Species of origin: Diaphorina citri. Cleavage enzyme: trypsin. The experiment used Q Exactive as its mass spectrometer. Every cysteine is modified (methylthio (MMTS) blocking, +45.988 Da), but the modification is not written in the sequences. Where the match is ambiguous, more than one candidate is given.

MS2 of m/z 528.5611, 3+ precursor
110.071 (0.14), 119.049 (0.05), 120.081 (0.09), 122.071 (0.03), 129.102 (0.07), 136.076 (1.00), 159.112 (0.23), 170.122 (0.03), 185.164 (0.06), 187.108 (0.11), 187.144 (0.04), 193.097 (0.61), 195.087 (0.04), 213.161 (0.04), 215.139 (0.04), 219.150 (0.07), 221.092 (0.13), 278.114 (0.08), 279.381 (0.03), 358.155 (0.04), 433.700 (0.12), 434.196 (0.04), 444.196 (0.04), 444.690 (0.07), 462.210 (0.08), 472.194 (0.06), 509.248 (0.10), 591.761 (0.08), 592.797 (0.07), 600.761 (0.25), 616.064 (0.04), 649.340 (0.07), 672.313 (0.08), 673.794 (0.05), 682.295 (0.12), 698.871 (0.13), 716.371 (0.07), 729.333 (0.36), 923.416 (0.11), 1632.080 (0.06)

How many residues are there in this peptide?
It contains 15 residues.

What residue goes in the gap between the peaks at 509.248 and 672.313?
Difference 163.065, in line with tyrosine (Y) (residue mass 163.063).

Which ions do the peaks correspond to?
ion	m/z
y5	509.248
y6 +Y	672.313
y7 +G	729.333
y8^2 +H	433.700
y9 +G	923.416
y9^2	462.210
y12^2 +GGY	600.761
y13^2 +Y	682.295
b2 +GY	221.092
a2	193.097
internal GH	195.087
internal YGG	278.114
H immonium	110.071
Y immonium	136.076

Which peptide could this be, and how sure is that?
{"GYYGGYGHGYGGYGR": "very strong"}